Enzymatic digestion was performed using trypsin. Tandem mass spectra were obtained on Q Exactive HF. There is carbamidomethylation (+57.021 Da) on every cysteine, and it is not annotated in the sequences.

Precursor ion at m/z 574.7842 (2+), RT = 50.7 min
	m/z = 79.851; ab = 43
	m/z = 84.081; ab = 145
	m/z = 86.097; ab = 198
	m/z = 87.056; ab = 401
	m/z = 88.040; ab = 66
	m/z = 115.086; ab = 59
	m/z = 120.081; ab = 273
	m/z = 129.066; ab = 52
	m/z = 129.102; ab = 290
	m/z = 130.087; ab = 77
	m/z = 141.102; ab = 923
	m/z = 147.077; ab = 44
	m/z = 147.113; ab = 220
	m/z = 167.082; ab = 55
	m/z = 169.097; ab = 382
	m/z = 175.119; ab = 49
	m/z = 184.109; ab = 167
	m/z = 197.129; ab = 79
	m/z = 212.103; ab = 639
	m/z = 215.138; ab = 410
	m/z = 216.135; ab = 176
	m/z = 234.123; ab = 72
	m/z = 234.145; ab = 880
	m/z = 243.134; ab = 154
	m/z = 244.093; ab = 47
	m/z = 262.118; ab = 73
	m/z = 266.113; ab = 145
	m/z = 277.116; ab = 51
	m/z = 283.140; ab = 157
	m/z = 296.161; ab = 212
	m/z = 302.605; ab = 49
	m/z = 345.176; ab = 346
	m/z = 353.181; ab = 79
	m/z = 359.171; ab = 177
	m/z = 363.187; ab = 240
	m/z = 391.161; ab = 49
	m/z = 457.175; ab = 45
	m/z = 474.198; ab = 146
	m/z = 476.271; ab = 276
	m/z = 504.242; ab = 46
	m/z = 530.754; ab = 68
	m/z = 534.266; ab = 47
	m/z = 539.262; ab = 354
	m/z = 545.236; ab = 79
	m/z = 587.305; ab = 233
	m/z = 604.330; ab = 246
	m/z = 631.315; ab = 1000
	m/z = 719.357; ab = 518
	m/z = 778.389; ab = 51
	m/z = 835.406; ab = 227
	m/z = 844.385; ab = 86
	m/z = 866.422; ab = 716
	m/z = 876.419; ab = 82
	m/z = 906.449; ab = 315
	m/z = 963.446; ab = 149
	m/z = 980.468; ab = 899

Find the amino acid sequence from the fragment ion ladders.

The precursor ion (m/z 574.7842, charge 2+) has a neutral mass of 1147.554 Da.

y series | from C-terminus | start H2O + H+ (19.018):
y1 147.113: +128.095 = K
y2 234.145: +87.032 = S
y3 363.187: +129.042 = E
y4 476.271: +113.084 = L/I
y5 604.330: +128.059 = Q
y6 719.357: +115.027 = D
y7 866.422: +147.065 = F
y8 980.468: +114.046 = N
Beyond the last y ion, up to the whole peptide (MH+): 168.09 = a gap that could be A + P

b-ion ladder, read starting at the N-terminus, from a single proton (1.007):
b2 169.097: +168.090 = a gap that could be A + P
b3 283.140: +114.043 = N
b5 545.236: +262.096 = a gap that could be D + F, or M + M

These singly charged ions give only part of the sequence: <168.090>NFDQLESK. L is written for L/I.

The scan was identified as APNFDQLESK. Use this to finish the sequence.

- AP: calculated 168.090, observed 168.090
Its calculated mass is 1147.551 Da, and the precursor gives 1147.554.

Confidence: 99%
Explained peaks: {"imm K-NH3": 84.081, "imm L/I": 86.097, "imm N": 87.056, "imm D": 88.040, "imm F": 120.081, "y1-H2O": 129.102, "y1-NH3": 130.087, "a2": 141.102, "y1": 147.113, "b2": 169.097, "internal PN-CO": 184.109, "internal PN": 212.103, "y2-H2O": 216.135, "internal NF-CO": 234.123, "y2": 234.145, "internal DQ": 244.093, "internal NF": 262.118, "b3-NH3": 266.113, "b3": 283.140, "y3-H2O": 345.176, "internal PNF": 359.171, "y3": 363.187, "internal FDQ": 391.161, "internal PNFD": 474.198, "y4": 476.271, "internal FDQL": 504.242, "y9-NH3++": 530.754, "y9++": 539.262, "b5": 545.236, "y5-NH3": 587.305, "y5": 604.330, "y6": 719.357, "y7": 866.422, "y8-NH3": 963.446, "y8": 980.468}
Further peaks fit a co-eluting peptide: ELAGFPTSGGGR (2+), giving y1 175.119, b2 243.134, y6 534.266, y7 631.315, y8 778.389, y9 835.406